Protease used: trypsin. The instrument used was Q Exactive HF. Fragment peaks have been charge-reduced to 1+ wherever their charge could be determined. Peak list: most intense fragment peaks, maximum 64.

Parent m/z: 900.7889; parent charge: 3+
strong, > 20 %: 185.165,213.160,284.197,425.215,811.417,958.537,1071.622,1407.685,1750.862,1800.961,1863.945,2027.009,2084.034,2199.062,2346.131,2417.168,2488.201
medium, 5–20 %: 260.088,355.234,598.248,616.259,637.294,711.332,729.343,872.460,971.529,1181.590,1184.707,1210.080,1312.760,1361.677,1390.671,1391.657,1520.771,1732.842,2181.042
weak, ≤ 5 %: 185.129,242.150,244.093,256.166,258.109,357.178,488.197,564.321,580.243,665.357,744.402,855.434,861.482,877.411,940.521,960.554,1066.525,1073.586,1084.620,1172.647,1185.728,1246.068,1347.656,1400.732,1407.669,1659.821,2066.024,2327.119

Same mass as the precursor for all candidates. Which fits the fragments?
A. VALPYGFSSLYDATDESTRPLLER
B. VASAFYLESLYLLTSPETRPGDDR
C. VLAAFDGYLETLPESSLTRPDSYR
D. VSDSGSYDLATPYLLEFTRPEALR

C, sequence VLAAFDGYLETLPESSLTRPDSYR. Per candidate, the matched b and y ions number 2 for A, 0 for B, 17 for C and 0 for D.

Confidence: very strong
Annotated peaks: 2084.034 is y(18), 2199.062 is y(19), 2346.131 is y(20), 2488.201 is y(22), 1863.945 is y(16), 1750.862 is y(15), 2417.168 is y(21), 213.160 is b(2), 425.215 is y(3), 284.197 is b(3), 1407.685 is y(12), 2027.009 is y(17), 811.417 is y(14)²⁺, 185.165 is a(2), 1520.771 is y(13), 1181.590 is y(10), 2181.042 is y(19)-H2O, 1390.671 is y(12)-NH3, 637.294 is y(5), 355.234 is b(4), 1732.842 is y(15)-H2O, 185.129 is internal-LA, 2066.024 is y(18)-H2O, 256.166 is internal-LAA, 877.411 is y(7)-NH3